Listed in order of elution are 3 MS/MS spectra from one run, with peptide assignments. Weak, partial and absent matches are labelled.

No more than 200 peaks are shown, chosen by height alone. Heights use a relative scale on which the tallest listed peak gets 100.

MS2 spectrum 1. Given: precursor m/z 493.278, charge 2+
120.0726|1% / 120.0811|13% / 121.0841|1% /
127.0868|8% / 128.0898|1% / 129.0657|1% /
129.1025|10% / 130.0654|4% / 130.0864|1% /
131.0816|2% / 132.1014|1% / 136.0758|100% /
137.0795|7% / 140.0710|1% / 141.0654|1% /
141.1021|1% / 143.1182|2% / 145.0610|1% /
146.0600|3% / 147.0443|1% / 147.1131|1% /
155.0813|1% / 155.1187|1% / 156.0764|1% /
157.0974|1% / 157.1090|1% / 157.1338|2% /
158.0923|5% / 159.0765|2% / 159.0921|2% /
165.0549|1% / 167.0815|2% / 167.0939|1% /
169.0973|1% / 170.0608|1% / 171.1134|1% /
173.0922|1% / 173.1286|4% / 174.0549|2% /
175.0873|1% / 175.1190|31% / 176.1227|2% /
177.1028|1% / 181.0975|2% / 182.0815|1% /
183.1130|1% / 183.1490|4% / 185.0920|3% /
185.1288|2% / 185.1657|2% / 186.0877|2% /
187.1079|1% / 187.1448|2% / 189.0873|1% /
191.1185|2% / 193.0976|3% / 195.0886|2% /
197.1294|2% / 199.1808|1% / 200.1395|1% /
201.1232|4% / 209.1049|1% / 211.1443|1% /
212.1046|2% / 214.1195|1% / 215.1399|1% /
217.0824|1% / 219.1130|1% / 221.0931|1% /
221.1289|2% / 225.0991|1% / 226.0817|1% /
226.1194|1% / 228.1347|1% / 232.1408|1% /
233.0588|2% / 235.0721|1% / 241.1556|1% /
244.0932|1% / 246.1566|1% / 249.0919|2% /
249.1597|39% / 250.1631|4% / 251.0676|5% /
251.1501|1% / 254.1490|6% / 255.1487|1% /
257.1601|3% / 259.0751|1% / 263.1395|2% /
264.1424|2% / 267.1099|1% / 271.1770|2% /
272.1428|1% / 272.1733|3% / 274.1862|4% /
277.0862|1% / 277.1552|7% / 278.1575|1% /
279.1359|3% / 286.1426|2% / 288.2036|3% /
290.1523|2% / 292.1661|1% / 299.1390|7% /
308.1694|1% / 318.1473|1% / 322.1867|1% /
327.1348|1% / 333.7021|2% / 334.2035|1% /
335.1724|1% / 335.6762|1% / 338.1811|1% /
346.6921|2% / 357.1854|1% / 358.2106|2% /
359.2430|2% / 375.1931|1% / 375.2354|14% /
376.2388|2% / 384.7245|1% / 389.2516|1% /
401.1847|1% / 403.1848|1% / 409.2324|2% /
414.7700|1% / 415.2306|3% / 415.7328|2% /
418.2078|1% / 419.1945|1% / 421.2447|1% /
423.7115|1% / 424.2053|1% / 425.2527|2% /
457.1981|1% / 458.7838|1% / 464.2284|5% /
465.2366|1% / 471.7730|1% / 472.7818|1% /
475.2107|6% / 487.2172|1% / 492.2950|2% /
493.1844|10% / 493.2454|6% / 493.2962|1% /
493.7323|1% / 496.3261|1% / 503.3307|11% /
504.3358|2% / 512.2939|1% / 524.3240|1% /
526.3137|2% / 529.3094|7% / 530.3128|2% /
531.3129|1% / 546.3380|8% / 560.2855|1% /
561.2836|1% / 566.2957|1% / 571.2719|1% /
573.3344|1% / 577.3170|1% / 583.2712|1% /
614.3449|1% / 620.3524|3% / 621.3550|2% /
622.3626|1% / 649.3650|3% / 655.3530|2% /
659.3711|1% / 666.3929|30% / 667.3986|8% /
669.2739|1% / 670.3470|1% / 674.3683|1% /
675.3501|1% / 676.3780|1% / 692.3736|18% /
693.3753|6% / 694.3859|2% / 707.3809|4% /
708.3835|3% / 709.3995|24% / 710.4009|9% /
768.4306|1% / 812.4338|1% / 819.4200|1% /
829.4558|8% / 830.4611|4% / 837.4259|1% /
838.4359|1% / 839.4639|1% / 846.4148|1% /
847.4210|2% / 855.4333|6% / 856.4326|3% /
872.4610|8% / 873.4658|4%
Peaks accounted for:
| m/z | ion |
|---|---|
| 175.1190 | y1 +R |
| 274.1862 | y2 +V |
| 375.2354 | y3 +T |
| 546.3380 | y4 +K(carb) |
| 709.3995 | y5 +Y |
| 872.4610 | y6 +Y |
| 277.1552 | b2 +LY |
| 157.1090 | y1-H2O |
| 158.0923 | y1-NH3 |
| 257.1601 | y2-NH3 |
| 358.2106 | y3-NH3 |
| 529.3094 | y4-NH3 |
| 692.3736 | y5-NH3 |
| 346.6921 | y5-NH3^2 |
| 855.4333 | y6-NH3 |
| 249.1597 | a2 |
| 173.1286 | int. TV-CO |
| 183.1130 | int. TV-H2O |
| 201.1232 | int. TV |
| 299.1390 | int. YY-CO |
| 327.1348 | int. YY |
| 335.1724 | int. YK(carb) |
| 136.0758 | imm. Y |
| 137.0795 | imm. Y+i |
| 176.1227 | y1+i |
| 250.1631 | a2+i |
| 278.1575 | b2+i |
| 376.2388 | y3+i |
| 530.3128 | y4-NH3+i |
| 531.3129 | y4-NH3+2i |
| 693.3753 | y5-NH3+i |
| 710.4009 | y5+i |
| 856.4326 | y6-NH3+i |
| 873.4658 | y6+i |
Rank 1: LYYK(carb)TVR (confidence 90%)

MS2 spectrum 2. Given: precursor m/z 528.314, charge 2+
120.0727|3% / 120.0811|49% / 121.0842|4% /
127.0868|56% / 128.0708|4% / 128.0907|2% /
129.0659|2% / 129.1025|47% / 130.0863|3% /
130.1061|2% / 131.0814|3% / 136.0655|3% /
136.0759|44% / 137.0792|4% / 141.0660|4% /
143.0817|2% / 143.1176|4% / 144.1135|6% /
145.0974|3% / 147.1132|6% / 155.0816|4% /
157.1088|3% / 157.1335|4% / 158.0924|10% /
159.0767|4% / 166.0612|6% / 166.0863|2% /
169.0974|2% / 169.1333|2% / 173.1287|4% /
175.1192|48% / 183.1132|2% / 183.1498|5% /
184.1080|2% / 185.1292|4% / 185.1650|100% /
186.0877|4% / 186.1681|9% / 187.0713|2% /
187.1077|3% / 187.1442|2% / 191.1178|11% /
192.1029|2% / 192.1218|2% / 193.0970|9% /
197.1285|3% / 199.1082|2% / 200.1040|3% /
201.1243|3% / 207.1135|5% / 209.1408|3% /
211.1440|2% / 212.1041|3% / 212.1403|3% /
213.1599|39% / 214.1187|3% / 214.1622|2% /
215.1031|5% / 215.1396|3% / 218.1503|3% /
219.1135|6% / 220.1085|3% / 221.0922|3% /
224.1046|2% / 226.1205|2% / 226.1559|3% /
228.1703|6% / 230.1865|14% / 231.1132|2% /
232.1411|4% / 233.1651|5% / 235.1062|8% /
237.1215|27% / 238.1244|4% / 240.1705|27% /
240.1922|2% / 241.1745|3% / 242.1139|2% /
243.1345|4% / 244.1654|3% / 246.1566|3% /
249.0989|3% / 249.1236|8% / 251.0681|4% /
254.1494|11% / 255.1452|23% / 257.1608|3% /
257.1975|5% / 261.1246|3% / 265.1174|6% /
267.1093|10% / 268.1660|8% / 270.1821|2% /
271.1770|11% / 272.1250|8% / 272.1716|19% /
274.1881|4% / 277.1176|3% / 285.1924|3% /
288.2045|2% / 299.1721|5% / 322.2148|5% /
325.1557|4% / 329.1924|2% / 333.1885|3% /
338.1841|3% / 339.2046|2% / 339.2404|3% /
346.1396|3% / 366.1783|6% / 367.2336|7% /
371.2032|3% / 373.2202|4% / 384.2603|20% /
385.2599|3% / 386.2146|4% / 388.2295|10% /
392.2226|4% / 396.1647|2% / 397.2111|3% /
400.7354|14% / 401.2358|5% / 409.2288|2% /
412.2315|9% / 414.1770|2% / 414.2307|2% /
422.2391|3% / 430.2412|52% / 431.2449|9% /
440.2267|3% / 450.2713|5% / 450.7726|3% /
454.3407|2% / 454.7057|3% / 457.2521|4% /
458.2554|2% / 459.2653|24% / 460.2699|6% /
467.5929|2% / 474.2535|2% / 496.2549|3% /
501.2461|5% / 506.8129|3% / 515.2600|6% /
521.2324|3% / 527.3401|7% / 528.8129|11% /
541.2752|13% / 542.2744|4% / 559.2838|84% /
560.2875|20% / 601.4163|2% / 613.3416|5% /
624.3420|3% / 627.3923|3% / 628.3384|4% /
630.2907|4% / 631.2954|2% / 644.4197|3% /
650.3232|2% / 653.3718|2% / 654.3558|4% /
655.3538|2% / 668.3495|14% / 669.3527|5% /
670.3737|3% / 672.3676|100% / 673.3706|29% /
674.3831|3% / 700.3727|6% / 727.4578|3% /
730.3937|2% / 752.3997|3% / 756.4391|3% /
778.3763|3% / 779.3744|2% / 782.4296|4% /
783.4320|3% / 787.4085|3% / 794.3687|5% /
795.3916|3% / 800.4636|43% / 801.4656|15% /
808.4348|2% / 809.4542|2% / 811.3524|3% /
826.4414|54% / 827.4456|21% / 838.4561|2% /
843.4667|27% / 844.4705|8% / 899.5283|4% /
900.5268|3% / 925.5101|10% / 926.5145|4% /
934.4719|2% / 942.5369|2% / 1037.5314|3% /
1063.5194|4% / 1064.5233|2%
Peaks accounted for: none made
Rank 1: no confident match

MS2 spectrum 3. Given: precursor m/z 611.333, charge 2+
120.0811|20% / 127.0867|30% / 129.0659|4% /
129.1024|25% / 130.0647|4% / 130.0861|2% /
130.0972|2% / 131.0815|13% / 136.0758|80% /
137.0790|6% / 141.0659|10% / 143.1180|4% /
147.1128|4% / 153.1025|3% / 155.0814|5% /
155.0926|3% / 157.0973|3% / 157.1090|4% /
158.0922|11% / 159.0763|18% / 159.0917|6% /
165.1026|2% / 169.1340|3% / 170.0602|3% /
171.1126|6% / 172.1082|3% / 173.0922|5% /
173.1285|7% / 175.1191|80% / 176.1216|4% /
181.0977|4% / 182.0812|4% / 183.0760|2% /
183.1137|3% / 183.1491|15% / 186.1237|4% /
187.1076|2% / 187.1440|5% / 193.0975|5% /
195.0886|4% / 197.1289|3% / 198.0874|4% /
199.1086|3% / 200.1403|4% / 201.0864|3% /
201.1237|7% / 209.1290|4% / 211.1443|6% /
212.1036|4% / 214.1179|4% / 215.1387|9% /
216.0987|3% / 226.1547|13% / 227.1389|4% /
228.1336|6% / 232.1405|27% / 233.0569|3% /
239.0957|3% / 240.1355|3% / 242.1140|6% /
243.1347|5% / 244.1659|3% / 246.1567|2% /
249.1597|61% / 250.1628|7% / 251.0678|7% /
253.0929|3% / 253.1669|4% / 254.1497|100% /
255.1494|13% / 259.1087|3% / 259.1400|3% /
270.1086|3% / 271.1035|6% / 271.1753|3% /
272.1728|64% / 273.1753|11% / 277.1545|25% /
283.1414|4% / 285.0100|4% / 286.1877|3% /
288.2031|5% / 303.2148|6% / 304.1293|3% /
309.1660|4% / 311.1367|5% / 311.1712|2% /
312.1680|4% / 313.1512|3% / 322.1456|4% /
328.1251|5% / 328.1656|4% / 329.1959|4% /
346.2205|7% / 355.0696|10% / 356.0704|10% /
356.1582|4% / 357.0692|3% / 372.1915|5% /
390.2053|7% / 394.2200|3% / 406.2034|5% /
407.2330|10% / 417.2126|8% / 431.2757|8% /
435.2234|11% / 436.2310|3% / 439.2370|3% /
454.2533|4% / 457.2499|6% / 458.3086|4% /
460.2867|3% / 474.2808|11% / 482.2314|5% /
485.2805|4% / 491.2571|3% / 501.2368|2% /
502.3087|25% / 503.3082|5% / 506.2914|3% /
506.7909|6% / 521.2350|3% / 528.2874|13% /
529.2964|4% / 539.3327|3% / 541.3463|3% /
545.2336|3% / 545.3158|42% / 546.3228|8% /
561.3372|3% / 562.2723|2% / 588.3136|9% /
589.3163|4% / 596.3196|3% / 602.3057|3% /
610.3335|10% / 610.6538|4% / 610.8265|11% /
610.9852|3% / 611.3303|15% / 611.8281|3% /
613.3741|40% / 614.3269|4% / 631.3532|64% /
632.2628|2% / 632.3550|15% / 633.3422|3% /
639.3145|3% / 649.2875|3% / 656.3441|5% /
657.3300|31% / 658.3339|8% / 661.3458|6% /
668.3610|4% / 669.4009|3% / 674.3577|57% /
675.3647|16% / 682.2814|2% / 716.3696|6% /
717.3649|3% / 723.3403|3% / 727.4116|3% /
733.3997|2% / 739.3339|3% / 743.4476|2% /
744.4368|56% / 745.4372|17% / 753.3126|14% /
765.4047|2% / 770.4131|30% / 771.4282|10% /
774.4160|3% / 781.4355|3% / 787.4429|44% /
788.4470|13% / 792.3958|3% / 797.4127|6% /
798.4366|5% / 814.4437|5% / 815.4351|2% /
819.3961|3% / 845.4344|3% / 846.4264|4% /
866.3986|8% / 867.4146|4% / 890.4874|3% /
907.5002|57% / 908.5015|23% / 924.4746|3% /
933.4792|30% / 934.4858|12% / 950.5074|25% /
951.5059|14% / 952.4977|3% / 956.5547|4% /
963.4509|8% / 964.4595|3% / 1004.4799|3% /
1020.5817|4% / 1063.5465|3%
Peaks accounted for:
| m/z | ion |
|---|---|
| 175.1191 | y1 +R |
| 346.2205 | y2 +K(carb) |
| 474.2808 | y3 +Q |
| 545.3158 | y4 +A |
| 674.3577 | y5 +E |
| 787.4429 | y6 +I |
| 950.5074 | y7 +Y |
| 159.0763 | b2 +GT |
| 435.2234 | b4 +IY |
| 157.1090 | y1-H2O |
| 158.0922 | y1-NH3 |
| 329.1959 | y2-NH3 |
| 457.2499 | y3-NH3 |
| 528.2874 | y4-NH3 |
| 656.3441 | y5-H2O |
| 657.3300 | y5-NH3 |
| 770.4131 | y6-NH3 |
| 933.4792 | y7-NH3 |
| 141.0659 | b2-H2O |
| 254.1497 | b3-H2O |
| 417.2126 | b4-H2O |
| 131.0815 | a2 |
| 244.1659 | a3 |
| 611.3303 | p^2 |
| 173.0922 | int. EA-CO |
| 183.0760 | int. EA-H2O |
| 187.1440 | int. TI-CO |
| 197.1289 | int. TI-H2O |
| 201.0864 | int. EA |
| 215.1387 | int. TI |
| 243.1347 | int. IE |
| 249.1597 | int. IY-CO |
| 277.1545 | int. IY |
| 136.0758 | imm. Y |
| 137.0790 | imm. Y+i |
| 176.1216 | y1+i |
| 250.1628 | int. IY-CO+i |
| 436.2310 | b4+i |
| 546.3228 | y4+i |
| 611.8281 | p^2+i |
| 658.3339 | y5-NH3+i |
| 675.3647 | y5+i |
| 788.4470 | y6+i |
| 934.4858 | y7-NH3+i |
| 951.5059 | y7+i |
Rank 1: GTIYIEAQK(carb)R (confidence 90%)

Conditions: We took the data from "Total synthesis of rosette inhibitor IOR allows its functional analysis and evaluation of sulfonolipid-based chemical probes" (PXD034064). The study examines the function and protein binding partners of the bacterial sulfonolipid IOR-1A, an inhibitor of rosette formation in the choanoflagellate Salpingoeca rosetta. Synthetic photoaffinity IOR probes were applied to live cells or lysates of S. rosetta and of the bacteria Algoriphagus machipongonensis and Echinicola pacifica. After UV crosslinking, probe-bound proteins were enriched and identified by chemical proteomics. Digestion of the proteins employed trypsin.